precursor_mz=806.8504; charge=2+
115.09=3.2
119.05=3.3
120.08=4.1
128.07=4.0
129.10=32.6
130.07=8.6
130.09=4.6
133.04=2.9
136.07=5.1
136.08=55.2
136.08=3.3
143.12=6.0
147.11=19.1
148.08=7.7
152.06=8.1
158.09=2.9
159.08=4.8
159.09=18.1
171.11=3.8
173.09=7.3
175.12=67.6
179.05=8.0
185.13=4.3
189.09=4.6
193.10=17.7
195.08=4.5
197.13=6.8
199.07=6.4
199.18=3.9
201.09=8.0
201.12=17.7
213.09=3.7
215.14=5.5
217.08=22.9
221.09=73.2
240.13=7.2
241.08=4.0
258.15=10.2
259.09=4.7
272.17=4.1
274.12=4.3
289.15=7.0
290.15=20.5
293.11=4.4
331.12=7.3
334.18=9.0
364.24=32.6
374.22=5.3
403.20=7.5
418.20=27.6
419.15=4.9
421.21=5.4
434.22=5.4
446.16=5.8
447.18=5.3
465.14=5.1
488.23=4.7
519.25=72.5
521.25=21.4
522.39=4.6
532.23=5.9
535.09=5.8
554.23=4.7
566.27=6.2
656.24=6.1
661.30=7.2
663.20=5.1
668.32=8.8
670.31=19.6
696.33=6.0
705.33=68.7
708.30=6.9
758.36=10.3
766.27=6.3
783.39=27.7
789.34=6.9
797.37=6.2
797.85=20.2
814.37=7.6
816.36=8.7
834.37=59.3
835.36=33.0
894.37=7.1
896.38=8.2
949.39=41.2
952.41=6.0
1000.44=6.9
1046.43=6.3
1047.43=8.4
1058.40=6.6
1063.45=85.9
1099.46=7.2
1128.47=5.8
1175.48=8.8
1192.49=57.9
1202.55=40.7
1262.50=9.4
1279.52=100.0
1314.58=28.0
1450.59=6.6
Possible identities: {"YGLSENDEWTQDR": "firm"}
Modified residues: none; Formula: C68H97N19O27; Precursor mass error: +3.8 ppm; Backbone bonds with an ion: 11 of 12; Neutral mass: 1611.686 Da; Order taken from the database: Y1-G2
Annotation:
1279.52	y10+
1063.45	y8+
221.09	b2+
519.25	y4+
705.33	y5+
175.12	y1+
834.37	y6+
1192.49	y9+
136.08	imm(Y)
949.39	y7+
418.20	y3+
217.08	int(SE)
290.15	y2+
797.85	parent-H2O++
159.09	imm(W)
193.10	a2+
201.12	int(LS)
258.15	int(GLS)
1262.50	y10-NH3+
334.18	b3+
816.36	y6-H2O+
403.20	b4-H2O+
331.12	int(SEN)
240.13	int(GLS-H2O)
199.07	int(SE-H2O)
1046.43	y8-NH3+
143.12	int(GL-CO)
532.23	y8++
421.21	b4+
189.09	int(SE-CO)
171.11	int(GL)
158.09	y1-NH3+

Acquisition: The sample was sourced from Homo sapiens. Experimental condition: material: peripheral blood mononuclear cell nuclear extract; treatment: none (nuclear proteome); extract: nuclear extract, FASP digest; method: label-free, SAX fractionation; fraction: SAX pH 3. Acquired with HCD fragmentation.